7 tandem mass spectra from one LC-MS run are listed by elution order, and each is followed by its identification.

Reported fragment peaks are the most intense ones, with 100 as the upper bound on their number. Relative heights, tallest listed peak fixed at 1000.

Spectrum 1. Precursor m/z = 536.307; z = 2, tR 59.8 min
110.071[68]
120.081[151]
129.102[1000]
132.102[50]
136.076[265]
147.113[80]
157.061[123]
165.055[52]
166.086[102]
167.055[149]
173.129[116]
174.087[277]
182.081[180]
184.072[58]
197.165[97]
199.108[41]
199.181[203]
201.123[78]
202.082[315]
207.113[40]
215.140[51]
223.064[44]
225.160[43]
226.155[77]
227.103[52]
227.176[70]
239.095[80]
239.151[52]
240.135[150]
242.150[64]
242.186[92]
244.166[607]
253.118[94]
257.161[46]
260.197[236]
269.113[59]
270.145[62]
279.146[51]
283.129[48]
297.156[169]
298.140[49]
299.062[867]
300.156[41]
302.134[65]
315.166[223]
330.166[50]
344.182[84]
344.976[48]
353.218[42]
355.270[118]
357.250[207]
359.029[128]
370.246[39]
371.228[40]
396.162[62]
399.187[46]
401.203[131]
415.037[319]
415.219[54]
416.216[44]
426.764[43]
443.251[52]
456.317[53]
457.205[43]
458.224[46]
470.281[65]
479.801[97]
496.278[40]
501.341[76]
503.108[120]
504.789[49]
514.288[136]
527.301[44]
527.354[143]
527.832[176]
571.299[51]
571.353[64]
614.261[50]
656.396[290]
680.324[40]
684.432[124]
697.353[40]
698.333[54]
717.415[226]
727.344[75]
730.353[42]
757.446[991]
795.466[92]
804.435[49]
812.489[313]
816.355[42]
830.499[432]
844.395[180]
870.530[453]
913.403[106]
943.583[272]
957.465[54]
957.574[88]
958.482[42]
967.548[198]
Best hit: NSLTEAVLPK
Assignment confidence: 0.99
Source protein: Protein NipSnap homolog 1 (NIPSNAP1, Q9BPW8)
Matched peaks: 129.102 (y1-H2O+), 757.446 (y7+), 244.166 (y2+), 870.530 (y8+), 202.082 (b2+), 656.396 (y6+), 174.087 (a2+), 315.166 (b3+), 357.250 (y3+), 297.156 (b3-H2O+), 527.354 (y5+), 401.203 (internal TEAV), 344.182 (internal LTE), 147.113 (y1+), 226.155 (y2-H2O+), 302.134 (internal TEA), 470.281 (y9-H2O++), 184.072 (b2-H2O+), 415.219 (internal LTEA), 698.333 (b7-NH3+), 456.317 (y4+), 298.140 (b3-NH3+), 399.187 (b4-NH3+), 416.216 (b4+), 527.301 (precursor-H2O++), 426.764 (y8-H2O++), 300.156 (internal EAV), 697.353 (b7-H2O+)
Probably co-isolated: KLISELQKL [z=2] - 132.102 (y1+), 242.186 (b2+), 260.197 (y2+), 355.270 (b3+), 501.341 (y4+), 684.432 (b6+), 717.415 (y6+), 812.489 (b7+), 830.499 (y7+), 943.583 (y8+)

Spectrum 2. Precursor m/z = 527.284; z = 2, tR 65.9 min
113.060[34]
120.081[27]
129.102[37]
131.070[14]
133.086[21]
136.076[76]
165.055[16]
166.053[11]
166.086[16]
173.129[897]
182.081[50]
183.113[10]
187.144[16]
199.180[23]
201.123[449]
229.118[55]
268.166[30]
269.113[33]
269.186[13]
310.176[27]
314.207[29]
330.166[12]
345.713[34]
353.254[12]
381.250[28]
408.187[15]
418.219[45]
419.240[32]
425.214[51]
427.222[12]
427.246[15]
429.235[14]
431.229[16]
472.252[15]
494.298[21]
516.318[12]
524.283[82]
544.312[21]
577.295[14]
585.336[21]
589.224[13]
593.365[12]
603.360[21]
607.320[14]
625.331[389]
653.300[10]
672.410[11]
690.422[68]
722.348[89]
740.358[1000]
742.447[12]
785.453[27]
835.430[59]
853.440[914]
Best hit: SLIDTVRSY
Assignment confidence: 0.99
Source protein: 5-aminolevulinate synthase, non-specific, mitochondrial (ALAS1, P13196)
Matched peaks: 740.358 (y6+), 853.440 (y7+), 173.129 (a2+), 201.123 (b2+), 625.331 (y5+), 722.348 (y6-H2O+), 524.283 (y4+), 136.076 (immonium Y), 835.430 (y7-H2O+), 229.118 (internal ID), 425.214 (y3+), 182.081 (y1+), 418.219 (y7-H2O++), 269.113 (y2+), 314.207 (b3+), 785.453 (b7+), 408.187 (y3-NH3+), 472.252 (internal DTVR), 607.320 (y5-H2O+), 429.235 (b4+), 330.166 (internal IDT), 427.222 (y7++), 183.113 (b2-H2O+)

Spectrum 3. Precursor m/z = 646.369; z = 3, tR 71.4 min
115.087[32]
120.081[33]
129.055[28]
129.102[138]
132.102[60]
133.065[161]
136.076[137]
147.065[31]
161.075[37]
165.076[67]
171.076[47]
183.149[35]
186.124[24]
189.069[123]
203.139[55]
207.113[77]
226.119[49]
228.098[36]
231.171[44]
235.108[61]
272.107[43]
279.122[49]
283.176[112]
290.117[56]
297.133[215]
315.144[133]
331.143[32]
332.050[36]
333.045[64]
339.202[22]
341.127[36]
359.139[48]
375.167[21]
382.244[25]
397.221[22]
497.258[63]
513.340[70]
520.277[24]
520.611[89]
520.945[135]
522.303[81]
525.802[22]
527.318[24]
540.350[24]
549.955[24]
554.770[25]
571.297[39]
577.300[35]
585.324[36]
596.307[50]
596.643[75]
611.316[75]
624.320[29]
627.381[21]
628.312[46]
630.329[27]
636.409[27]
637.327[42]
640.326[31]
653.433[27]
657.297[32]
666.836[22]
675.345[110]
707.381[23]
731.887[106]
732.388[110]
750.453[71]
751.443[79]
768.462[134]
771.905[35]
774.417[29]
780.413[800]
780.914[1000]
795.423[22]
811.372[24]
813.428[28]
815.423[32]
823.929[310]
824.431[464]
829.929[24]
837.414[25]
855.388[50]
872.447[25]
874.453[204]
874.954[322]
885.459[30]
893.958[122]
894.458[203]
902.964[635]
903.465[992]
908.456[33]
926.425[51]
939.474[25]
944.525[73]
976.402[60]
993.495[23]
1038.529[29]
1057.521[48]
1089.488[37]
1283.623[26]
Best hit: QLKAVLDPQGLM[+15.9949]NPGKVL
Assignment confidence: 0.99
Source protein: Probable D-lactate dehydrogenase, mitochondrial (LDHD, Q86WU2)
Matched peaks: 780.914 (b15-H2O++), 768.462 (b7+), 751.443 (b7-NH3+), 944.525 (y9+), 750.453 (b7-H2O+), 513.340 (y5+), 132.102 (y1+), 231.171 (y2+), 585.324 (y11++), 774.417 (y7+), 653.433 (b6+), 636.409 (b6-NH3+), 540.350 (b5+), 525.802 (b10++), 627.381 (y6+)
Probably co-isolated: MGTSPLQIDRAEDRSIF [z=3] - 189.069 (b2+), 290.117 (b3+), 522.303 (y4+), 637.327 (y5+), 837.414 (y7+)

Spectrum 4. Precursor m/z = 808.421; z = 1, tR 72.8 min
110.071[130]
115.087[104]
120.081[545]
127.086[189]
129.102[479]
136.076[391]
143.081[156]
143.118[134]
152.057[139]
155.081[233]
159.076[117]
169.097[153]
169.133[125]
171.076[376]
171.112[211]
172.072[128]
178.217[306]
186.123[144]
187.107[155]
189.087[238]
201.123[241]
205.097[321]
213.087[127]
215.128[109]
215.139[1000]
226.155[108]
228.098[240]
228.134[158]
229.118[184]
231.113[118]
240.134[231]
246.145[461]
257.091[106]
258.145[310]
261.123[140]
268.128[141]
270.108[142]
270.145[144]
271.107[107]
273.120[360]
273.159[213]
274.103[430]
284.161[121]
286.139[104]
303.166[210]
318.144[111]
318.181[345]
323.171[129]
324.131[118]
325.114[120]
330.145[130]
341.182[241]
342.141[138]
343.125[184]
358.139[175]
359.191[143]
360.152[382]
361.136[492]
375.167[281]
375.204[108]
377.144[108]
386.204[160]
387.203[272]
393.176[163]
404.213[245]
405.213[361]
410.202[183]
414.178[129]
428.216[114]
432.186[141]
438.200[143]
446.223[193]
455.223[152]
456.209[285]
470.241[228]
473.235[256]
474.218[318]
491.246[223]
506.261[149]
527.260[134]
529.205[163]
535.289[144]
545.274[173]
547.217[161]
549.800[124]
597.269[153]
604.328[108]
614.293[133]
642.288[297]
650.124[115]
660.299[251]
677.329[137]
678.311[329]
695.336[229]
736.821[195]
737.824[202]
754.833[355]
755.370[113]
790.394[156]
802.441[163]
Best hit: FGISTGNL
Assignment confidence: 0.99
Source protein: Carbamoyl-phosphate synthase [ammonia], mitochondrial (CPS1, P31327)
Matched peaks: 120.081 (immonium F), 246.145 (y2+), 360.152 (internal STGN), 405.213 (b4+), 273.120 (internal TGN), 318.181 (b3+), 205.097 (b2+), 474.218 (y5-NH3+), 258.145 (internal GIS), 387.203 (b4-H2O+), 473.235 (y5-H2O+), 660.299 (b7-NH3+), 404.213 (y4+), 240.134 (internal GIS-H2O), 491.246 (y5+), 303.166 (y3+), 545.274 (b6-H2O+), 386.204 (y4-H2O+), 228.134 (y2-H2O+), 506.261 (b5+), 359.191 (internal GIST), 677.329 (b7+), 604.328 (y6+)

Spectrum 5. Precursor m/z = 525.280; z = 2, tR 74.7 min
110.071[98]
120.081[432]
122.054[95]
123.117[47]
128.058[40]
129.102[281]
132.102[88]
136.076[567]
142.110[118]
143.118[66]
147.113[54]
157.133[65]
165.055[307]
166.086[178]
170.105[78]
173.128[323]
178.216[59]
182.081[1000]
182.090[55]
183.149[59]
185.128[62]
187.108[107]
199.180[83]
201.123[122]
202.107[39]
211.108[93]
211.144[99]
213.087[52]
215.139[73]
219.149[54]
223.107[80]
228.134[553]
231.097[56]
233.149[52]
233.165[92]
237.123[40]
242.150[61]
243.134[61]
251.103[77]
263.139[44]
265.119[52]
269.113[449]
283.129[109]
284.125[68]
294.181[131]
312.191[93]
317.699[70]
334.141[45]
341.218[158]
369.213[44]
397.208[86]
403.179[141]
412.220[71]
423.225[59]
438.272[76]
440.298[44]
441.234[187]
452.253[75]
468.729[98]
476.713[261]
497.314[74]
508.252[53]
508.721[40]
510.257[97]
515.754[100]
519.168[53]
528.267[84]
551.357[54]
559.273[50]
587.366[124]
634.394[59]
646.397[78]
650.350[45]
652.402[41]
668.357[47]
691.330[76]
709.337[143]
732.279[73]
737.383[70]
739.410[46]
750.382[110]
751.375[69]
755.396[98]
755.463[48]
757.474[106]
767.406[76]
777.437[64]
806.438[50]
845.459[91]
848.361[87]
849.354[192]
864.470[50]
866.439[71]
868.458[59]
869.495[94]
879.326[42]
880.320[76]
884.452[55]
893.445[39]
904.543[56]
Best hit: VQIPLTESY
Assignment confidence: 0.99
Source protein: NKG2-D type II integral membrane protein (KLRK1, P26718)
Matched peaks: 182.081 (y1+), 136.076 (immonium Y), 228.134 (b2+), 269.113 (y2+), 441.234 (internal PLTE), 341.218 (b3+), 709.337 (y6+), 294.181 (internal PLT-H2O), 312.191 (internal PLT), 211.108 (b2-NH3+), 528.267 (internal PLTES), 251.103 (y2-H2O+), 691.330 (y6-H2O+), 438.272 (b4+), 634.394 (b6-H2O+), 551.357 (b5+), 652.402 (b6+)

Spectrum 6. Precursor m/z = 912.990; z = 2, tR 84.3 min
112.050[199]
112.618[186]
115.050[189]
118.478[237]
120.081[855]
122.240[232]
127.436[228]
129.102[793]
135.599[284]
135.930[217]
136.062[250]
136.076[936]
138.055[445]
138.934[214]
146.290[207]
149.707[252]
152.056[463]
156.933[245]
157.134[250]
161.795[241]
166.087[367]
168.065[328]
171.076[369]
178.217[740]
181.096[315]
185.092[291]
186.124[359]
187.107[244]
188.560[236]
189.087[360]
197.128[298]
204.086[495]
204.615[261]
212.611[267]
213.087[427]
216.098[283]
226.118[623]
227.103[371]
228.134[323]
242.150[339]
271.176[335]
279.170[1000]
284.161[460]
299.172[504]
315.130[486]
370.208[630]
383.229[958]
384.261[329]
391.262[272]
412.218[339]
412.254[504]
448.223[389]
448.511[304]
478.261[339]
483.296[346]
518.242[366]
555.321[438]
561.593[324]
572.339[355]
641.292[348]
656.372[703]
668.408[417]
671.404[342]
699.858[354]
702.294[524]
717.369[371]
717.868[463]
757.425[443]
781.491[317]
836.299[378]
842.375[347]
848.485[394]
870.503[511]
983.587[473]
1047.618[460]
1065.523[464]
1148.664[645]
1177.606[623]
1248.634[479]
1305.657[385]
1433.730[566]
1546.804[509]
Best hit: STSGSSGLTTGKIAGAGLLF
Assignment confidence: 0.90
Source protein: MICOS complex subunit MIC60 (IMMT, Q16891)
Matched peaks: 279.170 (y2+), 120.081 (immonium F), 1148.664 (y12+), 1177.606 (b13+), 1433.730 (b17+), 1546.804 (b18+), 299.172 (internal GAGL), 315.130 (b4-H2O+), 1248.634 (b14+), 717.868 (b17++ isotope), 1047.618 (y11+), 1305.657 (b15+), 717.369 (b17++), 171.076 (b2-H2O+), 166.087 (y1+), 189.087 (b2+), 242.150 (internal IAG)

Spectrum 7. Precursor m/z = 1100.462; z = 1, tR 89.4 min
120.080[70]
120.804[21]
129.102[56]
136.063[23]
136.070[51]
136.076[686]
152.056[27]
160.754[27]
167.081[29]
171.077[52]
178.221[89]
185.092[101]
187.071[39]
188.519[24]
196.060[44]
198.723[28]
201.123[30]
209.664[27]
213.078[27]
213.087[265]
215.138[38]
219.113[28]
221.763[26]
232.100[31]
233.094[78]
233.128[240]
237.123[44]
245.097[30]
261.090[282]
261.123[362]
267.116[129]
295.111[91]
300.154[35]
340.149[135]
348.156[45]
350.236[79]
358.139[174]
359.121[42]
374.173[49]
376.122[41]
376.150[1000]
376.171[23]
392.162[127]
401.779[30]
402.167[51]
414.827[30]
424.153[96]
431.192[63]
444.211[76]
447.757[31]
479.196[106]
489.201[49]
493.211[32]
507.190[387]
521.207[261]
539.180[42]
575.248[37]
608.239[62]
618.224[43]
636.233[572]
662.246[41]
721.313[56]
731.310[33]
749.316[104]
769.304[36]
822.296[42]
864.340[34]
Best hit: DPYMEIDAF
Assignment confidence: 0.99
Source protein: Lipopolysaccharide-binding protein (LBP, P18428)
Matched peaks: 376.150 (b3+), 136.076 (immonium Y), 636.233 (b5+), 507.190 (b4+), 261.123 (internal PY), 261.090 (internal ME), 213.087 (b2+), 521.207 (internal PYME), 233.128 (internal PY-CO), 267.116 (internal YM-CO), 392.162 (internal PYM), 479.196 (a4+), 749.316 (b6+), 185.092 (a2+), 424.153 (internal YME), 295.111 (internal YM), 233.094 (internal ME-CO), 120.080 (immonium F), 608.239 (a5+), 374.173 (internal MEI), 489.201 (internal MEID), 348.156 (a3+), 237.123 (y2+), 618.224 (b5-H2O+), 187.071 (internal DA), 300.154 (internal IDA), 864.340 (b7+), 731.310 (b6-H2O+), 219.113 (y2-H2O+)

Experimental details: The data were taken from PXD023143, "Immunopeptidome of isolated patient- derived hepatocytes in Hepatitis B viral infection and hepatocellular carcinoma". Species sampled: Homo sapiens. Recorded for this sample: extract: HLA-I bound peptides (immunoprecipitation). No enzymatic digestion preceded the measurement of these peptides. Data were collected with HCD fragmentation on Orbitrap Fusion Lumos.